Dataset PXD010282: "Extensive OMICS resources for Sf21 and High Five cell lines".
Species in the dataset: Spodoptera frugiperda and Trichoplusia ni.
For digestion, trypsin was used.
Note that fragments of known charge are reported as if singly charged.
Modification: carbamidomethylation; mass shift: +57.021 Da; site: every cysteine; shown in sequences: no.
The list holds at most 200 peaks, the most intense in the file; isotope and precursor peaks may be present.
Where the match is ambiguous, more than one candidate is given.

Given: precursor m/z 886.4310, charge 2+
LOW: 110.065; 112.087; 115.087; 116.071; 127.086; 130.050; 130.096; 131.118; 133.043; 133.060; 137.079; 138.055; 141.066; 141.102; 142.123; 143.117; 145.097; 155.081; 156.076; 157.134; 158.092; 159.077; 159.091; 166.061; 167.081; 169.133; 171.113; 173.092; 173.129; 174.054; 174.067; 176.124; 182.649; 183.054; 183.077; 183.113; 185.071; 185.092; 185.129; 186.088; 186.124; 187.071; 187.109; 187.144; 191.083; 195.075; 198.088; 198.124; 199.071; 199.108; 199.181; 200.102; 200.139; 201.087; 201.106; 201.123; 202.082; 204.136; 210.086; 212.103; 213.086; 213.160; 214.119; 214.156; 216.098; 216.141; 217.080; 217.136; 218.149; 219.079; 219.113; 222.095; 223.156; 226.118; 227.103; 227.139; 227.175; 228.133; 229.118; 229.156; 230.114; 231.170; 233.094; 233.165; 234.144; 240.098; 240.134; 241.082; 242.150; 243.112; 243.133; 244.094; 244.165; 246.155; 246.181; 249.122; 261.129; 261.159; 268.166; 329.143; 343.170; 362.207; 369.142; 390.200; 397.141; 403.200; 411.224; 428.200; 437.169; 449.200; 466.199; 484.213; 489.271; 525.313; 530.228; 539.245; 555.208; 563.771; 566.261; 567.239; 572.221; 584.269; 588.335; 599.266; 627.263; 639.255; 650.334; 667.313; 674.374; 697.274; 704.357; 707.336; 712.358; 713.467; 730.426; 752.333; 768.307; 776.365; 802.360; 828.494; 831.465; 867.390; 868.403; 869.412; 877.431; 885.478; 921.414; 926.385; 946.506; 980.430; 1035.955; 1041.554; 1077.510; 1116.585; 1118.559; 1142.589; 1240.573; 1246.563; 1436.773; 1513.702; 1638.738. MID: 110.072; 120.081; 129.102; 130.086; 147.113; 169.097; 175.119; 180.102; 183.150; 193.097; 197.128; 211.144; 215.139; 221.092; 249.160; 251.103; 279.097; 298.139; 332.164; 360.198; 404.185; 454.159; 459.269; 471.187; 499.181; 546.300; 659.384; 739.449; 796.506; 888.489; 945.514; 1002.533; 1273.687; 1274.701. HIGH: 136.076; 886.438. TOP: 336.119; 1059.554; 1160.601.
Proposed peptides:
#1 GYDYITGGGGTALSVGGAR (confidence 99%)
Modified residues: none; Matched intensity: 62%; Backbone bonds with an ion: 16 of 18; Order not fixed by the main ion series: G1-Y2
Matched peaks: 175.119 (y1); 246.155 (y2); 360.198 (y4); 459.269 (y5); 546.300 (y6); 659.384 (y7); 730.426 (y8); 831.465 (y9); 888.489 (y10); 945.514 (y11); 1002.533 (y12); 1059.554 (y13); 1160.601 (y14); 1273.687 (y15); 221.092 (b2); 336.119 (b3); 499.181 (b4); 158.092 (y1-NH3); 343.170 (y4-NH3); 1142.589 (y14-H2O); 193.097 (a2); 471.187 (a4); 877.431 (prec-H2O 2+); 886.438 (prec 2+); 141.066 (int TG-H2O); 145.097 (int TA-CO); 155.081 (int TA-H2O); 157.134 (int AL-CO); 159.077 (int TG); 169.097 (int SV-H2O); 173.092 (int TA); 173.129 (int LS-CO); 183.113 (int LS-H2O); 185.129 (int AL); 186.088 (int GGA); 187.109 (int SV); 187.144 (int IT-CO); 197.128 (int IT-H2O); 198.088 (int TGG-H2O); 201.123 (int LS); 212.103 (int GTA-H2O); 214.119 (int VGG); 215.139 (int IT); 216.098 (int TGG); 230.114 (int GTA); 251.103 (int YD-CO); 279.097 (int YD); 112.087 (R-NH3 immonium); 136.076 (Y immonium); 137.079 (Y immonium iso1); 176.124 (y1 iso1); 216.141 (int IT iso1); 222.095 (b2 iso1); 1274.701 (y15 iso1)